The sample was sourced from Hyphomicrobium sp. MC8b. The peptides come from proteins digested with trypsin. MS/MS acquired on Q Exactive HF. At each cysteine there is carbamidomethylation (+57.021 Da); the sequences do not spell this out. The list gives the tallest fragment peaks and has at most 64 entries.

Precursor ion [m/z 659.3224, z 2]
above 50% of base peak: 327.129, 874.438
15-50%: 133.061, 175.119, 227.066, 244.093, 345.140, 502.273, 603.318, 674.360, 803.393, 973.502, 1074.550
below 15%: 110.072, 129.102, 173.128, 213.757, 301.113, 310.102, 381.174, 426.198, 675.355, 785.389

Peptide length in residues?
It contains 13 residues.

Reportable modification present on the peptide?
Nope.

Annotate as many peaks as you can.
- 175.12: y1
- 227.07: b2-17
- 244.09: b2
- 327.13: b3-18
- 345.14: b3
- 426.20: b4-18
- 502.27: y5
- 603.32: y6
- 674.36: y7
- 785.39: y8-18
- 803.39: y8
- 874.44: y9
- 973.50: y10
- 1074.55: y11

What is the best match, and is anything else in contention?
DQTVAEATGQAAR [near certain]

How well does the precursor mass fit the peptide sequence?
Taking 659.3233 as the calculated m/z, the error equals -1.4 ppm.

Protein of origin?
Protein HflK (HYPDE_23878, N0B7F1, Hyphomicrobium denitrificans), residues 313 to 325.